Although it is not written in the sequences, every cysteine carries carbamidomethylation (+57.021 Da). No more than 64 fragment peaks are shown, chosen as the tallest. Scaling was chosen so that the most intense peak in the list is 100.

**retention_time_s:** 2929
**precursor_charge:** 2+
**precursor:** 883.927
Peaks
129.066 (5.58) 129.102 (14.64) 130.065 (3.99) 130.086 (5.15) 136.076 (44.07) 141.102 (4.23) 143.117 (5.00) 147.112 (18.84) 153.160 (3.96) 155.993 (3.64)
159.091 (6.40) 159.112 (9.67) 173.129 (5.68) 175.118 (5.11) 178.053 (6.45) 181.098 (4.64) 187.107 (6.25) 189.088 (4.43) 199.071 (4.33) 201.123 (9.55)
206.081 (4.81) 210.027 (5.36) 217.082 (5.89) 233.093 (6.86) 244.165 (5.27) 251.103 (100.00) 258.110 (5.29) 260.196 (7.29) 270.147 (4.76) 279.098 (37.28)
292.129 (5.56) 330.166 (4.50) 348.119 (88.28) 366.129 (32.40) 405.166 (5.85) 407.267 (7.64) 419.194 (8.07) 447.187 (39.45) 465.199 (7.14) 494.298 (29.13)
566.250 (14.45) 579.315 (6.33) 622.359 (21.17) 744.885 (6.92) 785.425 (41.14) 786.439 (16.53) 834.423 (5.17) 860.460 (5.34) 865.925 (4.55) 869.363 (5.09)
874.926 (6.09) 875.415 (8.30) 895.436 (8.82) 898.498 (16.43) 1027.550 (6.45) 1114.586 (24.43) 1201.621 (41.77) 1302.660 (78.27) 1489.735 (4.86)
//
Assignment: DYSVTSSEIYQSFLK - 99%
Explained intensity: 84%; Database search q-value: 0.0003; From protein: Calcium-binding protein G (cbpG, Q54QT8); Residues: 26-40
Marked peaks: y1+ (147.112), y2+ (260.196), y3+ (407.267), y4+ (494.298), y5+ (622.359), y6+ (785.425), y7+ (898.498), y8+ (1027.550), y9+ (1114.586), y10+ (1201.621), y11+ (1302.660), y13++ (744.885), b2+ (279.098), b3+ (366.129), b4+ (465.199), b5+ (566.250), b8+ (869.363), y1-H2O+ (129.102), y1-NH3+ (130.086), b3-H2O+ (348.119), b4-H2O+ (447.187), a2+ (251.103), prec-H2O++ (874.926), prec-NH3++ (875.415), SV-CO internal (159.112), VT-CO internal (173.129), SV internal (187.107), TS internal (189.088), SE-H2O internal (199.071), VT internal (201.123), SE internal (217.082), YQ internal (292.129), SEI internal (330.166), TSSE internal (405.166), imm(Y) (136.076)

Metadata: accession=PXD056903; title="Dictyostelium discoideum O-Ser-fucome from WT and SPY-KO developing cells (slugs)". The sample derives from Dictyostelium discoideum. Conditions of this sample: strain: AX3; genotype: wild type; treatment: immunoprecipitation with anti-O-Ser-fucose antibody; extract: anti-FOS immunoprecipitate. Proteolysis was carried out with trypsin. Acquisition details: instrument Q Exactive Plus, fragmentation HCD.